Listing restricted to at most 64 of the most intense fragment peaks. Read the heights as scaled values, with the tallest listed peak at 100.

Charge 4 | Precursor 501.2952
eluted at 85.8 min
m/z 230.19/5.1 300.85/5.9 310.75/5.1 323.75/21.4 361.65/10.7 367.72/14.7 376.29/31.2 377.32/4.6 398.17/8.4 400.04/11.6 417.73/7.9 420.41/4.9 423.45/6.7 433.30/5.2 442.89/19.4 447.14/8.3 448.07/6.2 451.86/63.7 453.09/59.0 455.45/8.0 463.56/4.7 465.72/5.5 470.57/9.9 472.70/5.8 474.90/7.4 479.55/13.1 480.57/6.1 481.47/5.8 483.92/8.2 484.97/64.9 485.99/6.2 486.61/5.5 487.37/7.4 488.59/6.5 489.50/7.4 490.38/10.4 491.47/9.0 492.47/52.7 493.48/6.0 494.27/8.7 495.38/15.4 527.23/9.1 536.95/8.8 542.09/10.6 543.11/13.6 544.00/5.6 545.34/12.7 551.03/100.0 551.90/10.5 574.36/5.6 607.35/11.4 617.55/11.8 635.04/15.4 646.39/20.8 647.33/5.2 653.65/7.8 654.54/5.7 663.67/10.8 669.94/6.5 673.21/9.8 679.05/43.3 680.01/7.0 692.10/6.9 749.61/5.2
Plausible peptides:
1. [TMT6plex]-AMLTPK[TMT6plex]PAGGDEK[TMT6plex] (0.99)
Modified residues: a TMT 6/10/11-plex tag on the N-terminus, a TMT 6/10/11-plex tag on K6 and a TMT 6/10/11-plex tag on K13; Calculated monoisotopic mass: 2001.1537 Da; Error: -1.0 ppm; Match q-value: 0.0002; Species: Homo sapiens; Measured neutral mass: 2001.152 Da
Peak assignments:
m/z 230.19/5.1 [?] 300.85/5.9 [?] 310.75/5.1 [?] 323.75/21.4 [?] 361.65/10.7 [?] 367.72/14.7 [?] 376.29/31.2 [y1] 377.32/4.6 [y1 isotope] 398.17/8.4 [?] 400.04/11.6 [?] 417.73/7.9 [?] 420.41/4.9 [?] 423.45/6.7 [?] 433.30/5.2 [?] 442.89/19.4 [?] 447.14/8.3 [?] 448.07/6.2 [?] 451.86/63.7 [y7++] 453.09/59.0 [?] 455.45/8.0 [?] 463.56/4.7 [?] 465.72/5.5 [?] 470.57/9.9 [?] 472.70/5.8 [?] 474.90/7.4 [?] 479.55/13.1 [?] 480.57/6.1 [?] 481.47/5.8 [?] 483.92/8.2 [?] 484.97/64.9 [?] 485.99/6.2 [?] 486.61/5.5 [?] 487.37/7.4 [y2-H2O] 488.59/6.5 [?] 489.50/7.4 [?] 490.38/10.4 [?] 491.47/9.0 [?] 492.47/52.7 [?] 493.48/6.0 [?] 494.27/8.7 [?] 495.38/15.4 [?] 527.23/9.1 [?] 536.95/8.8 [?] 542.09/10.6 [b6-H2O++] 543.11/13.6 [?] 544.00/5.6 [?] 545.34/12.7 [b3] 551.03/100.0 [b6++] 551.90/10.5 [?] 574.36/5.6 [?] 607.35/11.4 [?] 617.55/11.8 [?] 635.04/15.4 [b8++] 646.39/20.8 [b4] 647.33/5.2 [b4 isotope] 653.65/7.8 [?] 654.54/5.7 [?] 663.67/10.8 [b9++] 669.94/6.5 [?] 673.21/9.8 [?] 679.05/43.3 [y9++] 680.01/7.0 [?] 692.10/6.9 [b10++] 749.61/5.2 [b11++]

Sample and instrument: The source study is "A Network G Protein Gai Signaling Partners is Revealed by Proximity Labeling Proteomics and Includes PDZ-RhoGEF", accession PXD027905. Sample organism: Homo sapiens. The proteins underwent trypsin digestion. Acquisition: CID on Orbitrap Fusion. MS2 resolution: low (0.5 m/z tolerance).